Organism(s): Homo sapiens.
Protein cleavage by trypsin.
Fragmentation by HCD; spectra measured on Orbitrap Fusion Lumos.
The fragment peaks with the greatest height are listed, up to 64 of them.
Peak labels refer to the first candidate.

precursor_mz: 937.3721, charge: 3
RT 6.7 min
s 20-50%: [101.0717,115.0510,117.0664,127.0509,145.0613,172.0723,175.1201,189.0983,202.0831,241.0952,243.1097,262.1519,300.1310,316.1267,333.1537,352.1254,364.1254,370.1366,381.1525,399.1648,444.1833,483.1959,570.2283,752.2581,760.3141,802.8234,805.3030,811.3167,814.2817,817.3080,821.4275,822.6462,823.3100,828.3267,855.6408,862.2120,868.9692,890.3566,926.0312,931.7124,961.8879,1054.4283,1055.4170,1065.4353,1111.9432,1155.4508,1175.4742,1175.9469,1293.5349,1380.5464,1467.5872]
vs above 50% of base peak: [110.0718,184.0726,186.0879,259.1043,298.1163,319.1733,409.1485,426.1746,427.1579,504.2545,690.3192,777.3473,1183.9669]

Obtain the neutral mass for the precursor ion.
From (m/z − 1.00728) × 3 we get 2809.094 Da.

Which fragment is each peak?
175.1201 is y1 +R, 262.1519 is y2 +S, 319.1733 is y3 +G, 504.2545 is y5 +GQ, 690.3192 is y7 +GE, 777.3473 is y8 +S, 1065.4353 is y10 +QC[+57.0215], 1293.5349 is y13 +GGN, 1380.5464 is y14 +S, 1467.5872 is y15 +S, 802.8234 is y16²⁺ +H, 961.8879 is y20²⁺, 1054.4283 is y22²⁺ +GQ, 1111.9432 is y23²⁺ +N[+0.9840], 1155.4508 is y24²⁺ +S, 1183.9669 is y25²⁺ +G, 145.0613 is b2 +GS, 202.0831 is b3 +G, 259.1043 is b4 +G, 316.1267 is b5 +G, 444.1833 is b6 +Q, 127.0509 is b2-H2O, 184.0726 is b3-H2O, 241.0952 is b4-H2O, 298.1163 is b5-H2O, 426.1746 is b6-H2O, 427.1579 is b6-NH3, 483.1959 is b7-H2O, 570.2283 is b8-H2O, 117.0664 is a2, 115.0510 is int GG, 172.0723 is int GN, 186.0879 is int GQ, 243.1097 is int NQ, 300.1310 is int GNQ, 399.1648 is int SSSH, 101.0717 is imm Q, 110.0718 is imm H

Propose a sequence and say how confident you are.
GSGGGQGSN[+0.9840]GQGSSSHSSGGNQC[+57.0215]SGEGQGSR [0.99]

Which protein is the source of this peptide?
Insulin receptor substrate 4 (IRS4, O14654), residues 500 to 530.

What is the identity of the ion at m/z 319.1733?
Peak m/z 319.1733 -> y3: the last 3 residues (GSR), charge 1+.

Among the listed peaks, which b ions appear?
b2, b3, b4, b5 and b6.